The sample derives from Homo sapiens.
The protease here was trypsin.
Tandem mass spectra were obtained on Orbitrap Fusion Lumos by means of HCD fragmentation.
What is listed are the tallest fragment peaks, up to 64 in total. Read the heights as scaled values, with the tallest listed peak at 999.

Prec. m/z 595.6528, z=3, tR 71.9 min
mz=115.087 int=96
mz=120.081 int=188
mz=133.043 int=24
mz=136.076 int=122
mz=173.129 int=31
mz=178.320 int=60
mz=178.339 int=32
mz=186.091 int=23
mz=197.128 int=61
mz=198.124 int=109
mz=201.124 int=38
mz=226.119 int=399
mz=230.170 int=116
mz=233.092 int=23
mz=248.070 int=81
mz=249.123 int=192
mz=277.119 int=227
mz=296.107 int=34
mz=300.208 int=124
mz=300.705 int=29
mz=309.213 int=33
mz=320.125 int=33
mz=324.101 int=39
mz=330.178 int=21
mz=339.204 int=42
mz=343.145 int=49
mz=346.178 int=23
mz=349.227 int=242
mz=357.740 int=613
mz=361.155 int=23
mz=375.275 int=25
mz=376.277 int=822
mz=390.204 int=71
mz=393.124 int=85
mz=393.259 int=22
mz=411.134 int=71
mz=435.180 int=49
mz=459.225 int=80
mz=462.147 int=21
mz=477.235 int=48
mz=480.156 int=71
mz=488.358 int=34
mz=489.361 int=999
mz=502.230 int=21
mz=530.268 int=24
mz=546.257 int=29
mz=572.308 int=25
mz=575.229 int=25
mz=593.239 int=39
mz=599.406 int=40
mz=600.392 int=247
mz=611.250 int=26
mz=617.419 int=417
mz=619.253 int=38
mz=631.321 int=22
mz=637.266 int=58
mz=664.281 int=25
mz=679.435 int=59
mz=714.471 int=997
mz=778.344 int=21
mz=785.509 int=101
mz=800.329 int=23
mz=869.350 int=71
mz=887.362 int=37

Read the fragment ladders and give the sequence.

Precursor at m/z 595.6528 and 3+, hence neutral mass 1783.937 Da.

y series from the C-terminal end, starting value H2O + H+ (19.018):
y1 376.277: +357.259 = K(+229.16)
y2 489.361: +113.084 = L/I
y3 617.419: +128.058 = Q
y4 714.471: +97.052 = P
y5 785.509: +71.038 = A
Spacing between the final y ion and MH+: 999.43 = a gap of unknown composition

b series, reading in from the N-terminus, initial value a proton (1.007):
b2 277.119: +276.112 = a gap that could be E + F
b3 390.204: +113.085 = L/I
b4 477.235: +87.031 = S
b5 637.266: +160.031 = C(+57.02)
b6 800.329: +163.063 = Y
b7 887.362: +87.033 = S

Given the precursor mass, the b ion at 887.362 and the y ion at 785.509 break bonds that are 113.08 apart: L/I

These steps get as far as {276.112}LSC(cam)YSLAPQLK(tmt), leaving the gaps open. L is written for L/I.

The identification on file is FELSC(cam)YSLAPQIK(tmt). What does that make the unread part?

276.112 = FE (calculated 276.111)
Its calculated mass is 1783.938 Da, and the precursor gives 1783.937.

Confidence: 99%
Fragment assignments:
- 376.28: y1
- 489.36: y2
- 617.42: y3
- 309.21: y3++
- 714.47: y4
- 357.74: y4++
- 785.51: y5
- 393.26: y5++
- 277.12: b2
- 390.20: b3
- 477.24: b4
- 637.27: b5
- 800.33: b6
- 887.36: b7
- 599.41: y3-H2O
- 600.39: y3-NH3
- 349.23: y4-NH3++
- 459.23: b4-H2O
- 619.25: b5-H2O
- 869.35: b7-H2O
- 249.12: a2
- 173.13: int LS-CO
- 198.12: int PQ-CO
- 201.12: int LS
- 226.12: int PQ
- 248.07: int SC(cam)
- 296.11: int C(cam)Y-CO
- 324.10: int C(cam)Y
- 339.20: int PQI
- 343.15: int LSC(cam)-H2O
- 361.16: int LSC(cam)
- 393.12: int SC(cam)Y-H2O
- 411.13: int SC(cam)Y
- 120.08: imm(F)
- 133.04: imm(C(cam))
- 136.08: imm(Y)
- 230.17: intact tag